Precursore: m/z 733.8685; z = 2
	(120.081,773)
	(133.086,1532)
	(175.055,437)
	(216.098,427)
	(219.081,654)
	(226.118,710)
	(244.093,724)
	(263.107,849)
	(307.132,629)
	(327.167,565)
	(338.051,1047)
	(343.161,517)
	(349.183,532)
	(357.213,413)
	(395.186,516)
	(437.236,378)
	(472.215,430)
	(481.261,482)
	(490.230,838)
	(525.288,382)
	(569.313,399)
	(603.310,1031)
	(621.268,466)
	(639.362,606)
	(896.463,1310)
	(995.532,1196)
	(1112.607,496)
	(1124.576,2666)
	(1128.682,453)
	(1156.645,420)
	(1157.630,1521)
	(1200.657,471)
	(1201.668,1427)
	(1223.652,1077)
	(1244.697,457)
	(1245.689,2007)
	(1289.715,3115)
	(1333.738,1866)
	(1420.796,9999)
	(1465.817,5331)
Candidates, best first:
  NEVEVQEGFLRF, probability 90%
Mass error: +1.6 ppm; Cleavages seen: 5 of 11; Taxon: Homo sapiens; Residues whose order the peaks leave open: N1-E2, Q6-E7, G8-F12
Interpreted peaks: 1124.576 -> y9+ | 896.463 -> y7+ | 995.532 -> y8+ | 1223.652 -> y10+ | 120.081 -> imm. F | 244.093 -> b2+ | 639.362 -> y5+ | 343.161 -> b3+ | 216.098 -> a2+

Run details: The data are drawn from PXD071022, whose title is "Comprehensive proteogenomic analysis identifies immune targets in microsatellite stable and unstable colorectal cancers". The biological source of the sample is Homo sapiens. HLA class I immunopeptidomics of primary colorectal tumours was combined with matched RNA-seq. The aim was to find tumour-associated and aberrantly expressed tumour-specific antigens, and to test whether microsatellite-stable tumours are antigen poor compared with microsatellite-unstable ones. Each tumour gave one immunoprecipitation, injected twice. Experimental condition: material: primary tumor tissue (sigmoid colon); clinical group: colon adenocarcinoma; extract: HLA class I peptides (W6/32 immunoprecipitation). A protease was not used on the sample before the peptides were measured. The instrument used was Orbitrap Ascend.